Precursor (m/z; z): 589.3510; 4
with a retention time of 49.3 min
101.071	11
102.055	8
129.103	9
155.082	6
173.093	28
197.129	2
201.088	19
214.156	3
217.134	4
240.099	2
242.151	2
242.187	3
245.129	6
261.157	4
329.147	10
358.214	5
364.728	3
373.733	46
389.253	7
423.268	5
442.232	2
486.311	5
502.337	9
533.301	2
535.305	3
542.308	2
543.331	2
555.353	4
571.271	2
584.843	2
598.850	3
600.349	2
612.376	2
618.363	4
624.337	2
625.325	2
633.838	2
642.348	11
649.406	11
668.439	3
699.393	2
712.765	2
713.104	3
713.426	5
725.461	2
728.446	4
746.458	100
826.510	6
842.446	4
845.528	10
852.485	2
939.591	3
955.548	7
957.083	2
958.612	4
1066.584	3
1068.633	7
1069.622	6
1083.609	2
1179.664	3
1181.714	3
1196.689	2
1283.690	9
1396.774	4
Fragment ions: y7 (746.458), y7++ (373.733), a2 (173.093), b2 (201.088), Imm-Q (101.071), y6 (649.406), b12++ (642.348), y8 (845.528), b3 (329.147), y1-H2O (129.103), y5 (502.337), b12 (1283.690), Imm-E (102.055), y4 (389.253), int PF (245.129), y8++ (423.268), int PFL (358.214), int PFLK (486.311), int PF-CO (217.134), y9 (958.612), b13 (1396.774), y3 (261.157), int QL-CO (214.156), int LK (242.187), b10++ (535.305), y18++ (957.083), int PFLKGG (600.349), b12-NH3++ (633.838), int QL (242.151), b5 (571.271), int VP (197.129), b4 (442.232), int PFLKG (543.331)
Ranked matches:
  AEQLETGLKVVDLLVPFLKGGK, 0.99
PTMs: none
Elemental formula: C109H184N26O31
Precursor error: +5.4 ppm
Bond coverage: 13 of 21
Precursor neutral mass: 2353.375 Da
Order taken from the database: A1-E2, T6-V10, V11-D12, G20-K22

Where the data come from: The material is from Desulfofundulus sp. TPOSR. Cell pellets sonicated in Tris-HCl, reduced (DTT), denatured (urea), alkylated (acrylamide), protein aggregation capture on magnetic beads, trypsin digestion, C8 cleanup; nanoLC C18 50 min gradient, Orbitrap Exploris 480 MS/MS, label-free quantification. Sample conditions: strain: TPOSR (DSM 110707); genome: GCF_011393055.1; material: cells; treatment: lactate (20 mM) as electron donor; time: mid-exponential phase. The proteins underwent trypsin digestion. Fragmentation: HCD; instrument: Orbitrap Exploris 480.